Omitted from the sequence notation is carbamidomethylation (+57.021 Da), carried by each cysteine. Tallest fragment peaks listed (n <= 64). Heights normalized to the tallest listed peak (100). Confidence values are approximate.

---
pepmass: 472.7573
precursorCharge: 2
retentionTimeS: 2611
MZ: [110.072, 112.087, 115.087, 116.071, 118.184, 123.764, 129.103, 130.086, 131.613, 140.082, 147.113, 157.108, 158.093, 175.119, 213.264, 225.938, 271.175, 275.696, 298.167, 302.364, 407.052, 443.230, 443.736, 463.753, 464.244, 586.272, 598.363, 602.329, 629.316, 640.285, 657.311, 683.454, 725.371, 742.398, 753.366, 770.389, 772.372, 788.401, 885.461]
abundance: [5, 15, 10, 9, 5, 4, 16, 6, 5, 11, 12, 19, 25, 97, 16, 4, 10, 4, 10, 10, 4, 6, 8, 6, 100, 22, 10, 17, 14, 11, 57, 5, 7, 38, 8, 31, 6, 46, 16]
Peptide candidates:
1. RWENALR	99%
Modified residues: none | Monoisotopic mass: 943.4988 Da | Cleavages seen: 5 of 6 | Observed mass: 943.500 Da | Residues the ladder does not order: E3-N4
Peak assignments: 175.119 y1; 602.329 y5; 788.401 y6; 586.272 b4; 657.311 b5; 770.389 b6; 157.108 y1-H2O; 158.093 y1-NH3; 271.175 y2-NH3; 640.285 b5-NH3; 753.366 b6-NH3; 629.316 a5; 742.398 a6; 463.753 prec-H2O++; 464.244 prec-NH3++; 112.087 immonium R-NH3

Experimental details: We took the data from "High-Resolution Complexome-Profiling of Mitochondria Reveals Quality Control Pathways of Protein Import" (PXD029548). The sample material stems from Saccharomyces cerevisiae. The proteins were cleaved with trypsin. The experiment used Orbitrap Exploris 480 as its mass spectrometer.